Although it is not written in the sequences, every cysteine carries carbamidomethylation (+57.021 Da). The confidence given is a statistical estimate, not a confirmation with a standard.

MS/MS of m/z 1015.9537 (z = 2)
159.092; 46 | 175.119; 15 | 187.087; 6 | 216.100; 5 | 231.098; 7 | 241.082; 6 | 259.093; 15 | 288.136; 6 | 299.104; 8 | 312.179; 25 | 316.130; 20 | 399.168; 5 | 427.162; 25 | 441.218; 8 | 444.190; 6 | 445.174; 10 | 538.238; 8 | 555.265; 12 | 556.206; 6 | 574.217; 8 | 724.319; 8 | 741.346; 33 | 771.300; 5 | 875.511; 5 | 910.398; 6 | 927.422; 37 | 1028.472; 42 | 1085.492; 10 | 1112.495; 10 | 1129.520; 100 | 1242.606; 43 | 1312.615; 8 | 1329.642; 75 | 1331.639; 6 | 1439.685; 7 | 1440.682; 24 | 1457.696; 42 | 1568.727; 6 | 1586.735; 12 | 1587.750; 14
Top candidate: EEWEQSITTWWNEHR (secure)
Elemental formula: C91H123N25O29 | Monoisotopic mass: 2029.8919 Da | Mass error: +0.5 ppm | Explained intensity: 94% | Bond coverage: 13 of 14 | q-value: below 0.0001 | Order not fixed by the main ion series: none
Annotated peaks:
  1129.52 y8
  1329.64 y10
  159.09 Imm-W
  1242.61 y9
  1457.70 y11
  1028.47 y7
  927.42 y6
  741.35 y5
  312.18 y2
  427.16 b3-H2O
  1440.68 y11-NH3
  316.13 internal EW
  175.12 y1
  259.09 b2
  1587.75 y12 isotope
  555.27 y4
  1586.74 y12
  1112.50 y8-NH3
  445.17 b3
  574.22 b4
  1312.62 y10-NH3
  441.22 y3
  724.32 y5-NH3
  538.24 y4-NH3
  1439.69 y11-H2O
  231.10 a2
  1568.73 y12-H2O
  444.19 internal WEQ
  288.14 internal TW
  556.21 b4-H2O
  241.08 b2-H2O
  910.40 y6-NH3
  771.30 b6-H2O
  216.10 internal QS

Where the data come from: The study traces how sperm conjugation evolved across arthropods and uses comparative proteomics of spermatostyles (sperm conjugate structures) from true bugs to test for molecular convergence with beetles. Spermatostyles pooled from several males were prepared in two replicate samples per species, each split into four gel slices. The sample: organism: Cuerna striata; material: spermatostyles (pooled from several males); extract: SDS-PAGE gel slice, in-gel tryptic digest; fraction: gel slice 3. Proteins were subjected to digestion with trypsin. Mass spectrometer used: Orbitrap Fusion Lumos.